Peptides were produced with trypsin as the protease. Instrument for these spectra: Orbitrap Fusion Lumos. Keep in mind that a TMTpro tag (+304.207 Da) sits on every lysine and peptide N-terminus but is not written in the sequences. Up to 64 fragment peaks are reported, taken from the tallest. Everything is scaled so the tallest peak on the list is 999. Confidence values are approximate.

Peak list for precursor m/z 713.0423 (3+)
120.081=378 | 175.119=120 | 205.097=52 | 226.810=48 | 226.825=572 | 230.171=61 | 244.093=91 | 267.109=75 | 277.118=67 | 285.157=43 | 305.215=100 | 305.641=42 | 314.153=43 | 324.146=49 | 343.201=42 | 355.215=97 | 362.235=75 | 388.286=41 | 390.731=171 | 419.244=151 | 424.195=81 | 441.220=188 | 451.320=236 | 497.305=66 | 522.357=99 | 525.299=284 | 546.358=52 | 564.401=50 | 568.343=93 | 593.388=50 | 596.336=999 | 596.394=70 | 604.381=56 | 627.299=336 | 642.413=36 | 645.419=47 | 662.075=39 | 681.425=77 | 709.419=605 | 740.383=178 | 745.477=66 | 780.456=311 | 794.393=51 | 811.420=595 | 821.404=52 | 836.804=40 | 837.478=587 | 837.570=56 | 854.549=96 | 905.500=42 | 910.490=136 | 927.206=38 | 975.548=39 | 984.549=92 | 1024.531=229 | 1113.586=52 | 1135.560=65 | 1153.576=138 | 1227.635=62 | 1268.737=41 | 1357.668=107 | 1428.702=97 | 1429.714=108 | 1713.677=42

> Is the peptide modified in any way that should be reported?
No modification to report.

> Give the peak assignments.
F immonium 120.081, y(1)+ 175.119, int(GF) 205.097, int(EN) 244.093, int(HE) 267.109, int(FE) 277.118, int(NVA) 285.157, whole tag 305.215, y(4)-NH3++ 305.641, y(4)++ 314.153, int(WH) 324.146, b(1)+ 362.235, y(3)-NH3+ 424.195, y(3)+ 441.220, a(2)+ 497.305, b(2)+ 525.299, a(3)+ 568.343, b(3)+ 596.336, y(4)+ 627.299, a(4)+ 681.425, b(4)+ 709.419, y(5)+ 740.383, b(5)+ 780.456, y(6)-NH3+ 794.393, y(6)+ 811.420, b(6)+ 837.478, y(7)+ 910.490, b(7)+ 984.549, y(8)+ 1024.531, b(8)+ 1113.586, y(9)-H2O+ 1135.560, y(9)+ 1153.576, b(9)+ 1227.635, y(11)+ 1357.668, y(12)+ 1428.702, y(12)+ isotope 1429.714

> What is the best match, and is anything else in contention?
GYAIAGFENVALWHER
Confidence in the match: very high

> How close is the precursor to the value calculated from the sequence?
m/z (calc) = 713.0432; error = -1.2 ppm.

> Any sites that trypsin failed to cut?
There are none.

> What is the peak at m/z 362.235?
It is b(1)+ at m/z 362.235: the first residue (G), charge 1+.